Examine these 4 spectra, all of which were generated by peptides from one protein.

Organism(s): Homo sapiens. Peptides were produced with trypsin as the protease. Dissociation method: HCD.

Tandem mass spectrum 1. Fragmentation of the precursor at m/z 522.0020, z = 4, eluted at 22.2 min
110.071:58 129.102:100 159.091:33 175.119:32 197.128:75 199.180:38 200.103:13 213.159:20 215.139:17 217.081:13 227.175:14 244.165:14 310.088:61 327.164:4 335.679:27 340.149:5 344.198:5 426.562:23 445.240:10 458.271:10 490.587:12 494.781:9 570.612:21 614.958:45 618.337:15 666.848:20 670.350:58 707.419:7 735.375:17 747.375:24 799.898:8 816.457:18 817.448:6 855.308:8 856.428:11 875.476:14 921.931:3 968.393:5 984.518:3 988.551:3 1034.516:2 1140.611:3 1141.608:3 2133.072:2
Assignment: ELDEEHSQELKEWREK - secure
Explained peaks:
110.071 58 H immonium
129.102 100 y1-H2O
159.091 33 W immonium
175.119 32 unassigned
197.128 75 unassigned
199.180 38 unassigned
200.103 13 unassigned
213.159 20 unassigned
215.139 17 a2
217.081 13 unassigned
227.175 14 unassigned
244.165 14 unassigned
310.088 61 unassigned
327.164 4 unassigned
335.679 27 unassigned
340.149 5 b3-H2O
344.198 5 unassigned
426.562 23 unassigned
445.240 10 unassigned
458.271 10 unassigned
490.587 12 y11^3
494.781 9 y7^2
570.612 21 unassigned
614.958 45 y14^3
618.337 15 y4
666.848 20 y10^2
670.350 58 unassigned
707.419 7 unassigned
735.375 17 y11^2
747.375 24 y5
799.898 8 y12^2
816.457 18 unassigned
817.448 6 unassigned
855.308 8 unassigned
856.428 11 unassigned
875.476 14 y6
921.931 3 y14^2
968.393 5 b8
984.518 3 unassigned
988.551 3 y7
1034.516 2 unassigned
1140.611 3 unassigned
1141.608 3 unassigned
2133.072 2 unassigned

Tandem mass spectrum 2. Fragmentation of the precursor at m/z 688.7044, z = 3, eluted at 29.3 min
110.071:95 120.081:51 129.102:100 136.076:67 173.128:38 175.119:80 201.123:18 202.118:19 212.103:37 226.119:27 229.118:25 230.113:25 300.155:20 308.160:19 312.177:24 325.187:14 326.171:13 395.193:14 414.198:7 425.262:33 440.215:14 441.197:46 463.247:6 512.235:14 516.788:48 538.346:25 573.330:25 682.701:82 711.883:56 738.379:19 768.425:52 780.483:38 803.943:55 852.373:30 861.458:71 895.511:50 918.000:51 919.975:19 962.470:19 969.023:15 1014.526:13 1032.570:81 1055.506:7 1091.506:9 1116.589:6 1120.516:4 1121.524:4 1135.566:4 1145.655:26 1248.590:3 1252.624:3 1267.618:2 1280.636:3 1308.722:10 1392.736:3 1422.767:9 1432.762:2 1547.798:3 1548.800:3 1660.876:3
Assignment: QTLDALNYLHDNKIIHR - secure
Explained peaks:
110.071 95 H immonium
120.081 51 unassigned
129.102 100 unassigned
136.076 67 Y immonium
173.128 38 unassigned
175.119 80 y1
201.123 18 int(LD-CO)
202.118 19 a2
212.103 37 b2-H2O
226.119 27 unassigned
229.118 25 int(LD)
230.113 25 b2
300.155 20 int(LDA)
308.160 19 unassigned
312.177 24 y2
325.187 14 b3-H2O
326.171 13 b3-NH3
395.193 14 unassigned
414.198 7 int(DALN)
425.262 33 y3
440.215 14 b4-H2O
441.197 46 b4-NH3
463.247 6 unassigned
512.235 14 b5-NH3
516.788 48 y8^2
538.346 25 y4
573.330 25 y9^2
682.701 82 prec-H2O^3
711.883 56 y11^2
738.379 19 b7-H2O
768.425 52 y12^2
780.483 38 y6
803.943 55 y13^2
852.373 30 unassigned
861.458 71 y14^2
895.511 50 y7
918.000 51 y15^2
919.975 19 unassigned
962.470 19 unassigned
969.023 15 unassigned
1014.526 13 b9-H2O
1032.570 81 y8
1055.506 7 unassigned
1091.506 9 unassigned
1116.589 6 unassigned
1120.516 4 unassigned
1121.524 4 unassigned
1135.566 4 unassigned
1145.655 26 y9
1248.590 3 unassigned
1252.624 3 unassigned
1267.618 2 unassigned
1280.636 3 unassigned
1308.722 10 y10
1392.736 3 unassigned
1422.767 9 y11
1432.762 2 unassigned
1547.798 3 unassigned
1548.800 3 unassigned
1660.876 3 unassigned

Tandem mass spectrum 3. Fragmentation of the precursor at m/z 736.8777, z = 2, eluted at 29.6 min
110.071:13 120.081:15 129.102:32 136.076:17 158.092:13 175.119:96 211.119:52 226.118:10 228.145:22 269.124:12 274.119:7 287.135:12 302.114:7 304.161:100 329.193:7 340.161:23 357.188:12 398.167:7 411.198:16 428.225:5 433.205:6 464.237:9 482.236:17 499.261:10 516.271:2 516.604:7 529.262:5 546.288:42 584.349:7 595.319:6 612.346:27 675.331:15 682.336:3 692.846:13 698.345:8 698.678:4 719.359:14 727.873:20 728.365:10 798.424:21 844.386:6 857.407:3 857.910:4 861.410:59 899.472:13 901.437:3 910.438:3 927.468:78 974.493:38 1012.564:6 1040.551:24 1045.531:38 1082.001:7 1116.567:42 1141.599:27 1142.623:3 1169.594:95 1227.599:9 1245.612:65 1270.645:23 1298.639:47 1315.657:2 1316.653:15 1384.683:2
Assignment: AREAAIWELEER - secure
Explained peaks:
110.071 13 unassigned
120.081 15 unassigned
129.102 32 unassigned
136.076 17 unassigned
158.092 13 y1-NH3
175.119 96 y1
211.119 52 b2-NH3
226.118 10 unassigned
228.145 22 b2
269.124 12 unassigned
274.119 7 unassigned
287.135 12 y2-NH3
302.114 7 unassigned
304.161 100 y2
329.193 7 a3
340.161 23 b3-NH3
357.188 12 b3
398.167 7 unassigned
411.198 16 b4-NH3
428.225 5 b4
433.205 6 y3
464.237 9 b8^2
482.236 17 b5-NH3
499.261 10 b5
516.271 2 unassigned
516.604 7 unassigned
529.262 5 y4-NH3
546.288 42 y4
584.349 7 a6
595.319 6 b6-NH3
612.346 27 b6
675.331 15 y5
682.336 3 unassigned
692.846 13 y11-NH3^2
698.345 8 unassigned
698.678 4 unassigned
719.359 14 unassigned
727.873 20 prec-H2O^2
728.365 10 prec-NH3^2
798.424 21 b7
844.386 6 y6-NH3
857.407 3 unassigned
857.910 4 unassigned
861.410 59 y6
899.472 13 a8
901.437 3 unassigned
910.438 3 b8-NH3
927.468 78 b8
974.493 38 y7
1012.564 6 a9
1040.551 24 b9
1045.531 38 y8
1082.001 7 unassigned
1116.567 42 y9
1141.599 27 a10
1142.623 3 unassigned
1169.594 95 b10
1227.599 9 y10-H2O
1245.612 65 y10
1270.645 23 a11
1298.639 47 b11
1315.657 2 unassigned
1316.653 15 unassigned
1384.683 2 y11-NH3

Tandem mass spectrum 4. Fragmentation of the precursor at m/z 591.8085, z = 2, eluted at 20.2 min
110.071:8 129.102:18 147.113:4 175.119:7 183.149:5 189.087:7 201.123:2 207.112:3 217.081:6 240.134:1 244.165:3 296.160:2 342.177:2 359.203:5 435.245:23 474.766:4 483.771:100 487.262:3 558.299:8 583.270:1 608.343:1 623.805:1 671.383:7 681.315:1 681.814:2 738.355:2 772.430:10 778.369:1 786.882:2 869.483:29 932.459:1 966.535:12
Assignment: SEPPTLAQPSR - secure
Explained peaks:
110.071 8 unassigned
129.102 18 unassigned
147.113 4 unassigned
175.119 7 y1
183.149 5 unassigned
189.087 7 a2
201.123 2 unassigned
207.112 3 unassigned
217.081 6 b2
240.134 1 unassigned
244.165 3 unassigned
296.160 2 int(PPT)
342.177 2 y3-NH3
359.203 5 y3
435.245 23 y8^2
474.766 4 y9-H2O^2
483.771 100 y9^2
487.262 3 y4
558.299 8 y5
583.270 1 unassigned
608.343 1 int(PPTLAQ)
623.805 1 unassigned
671.383 7 y6
681.315 1 unassigned
681.814 2 unassigned
738.355 2 unassigned
772.430 10 y7
778.369 1 unassigned
786.882 2 unassigned
869.483 29 y8
932.459 1 unassigned
966.535 12 y9

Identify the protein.
STE20-like serine/threonine-protein kinase (SLK, Q9H2G2).

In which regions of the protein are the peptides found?
QTLDALNYLHDNKIIHR (138-154), SEPPTLAQPSR (250-260), AREAAIWELEER (1003-1014), ELDEEHSQELKEWREK (1166-1181).

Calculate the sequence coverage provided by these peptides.
Coverage 5% (56/1235 residues).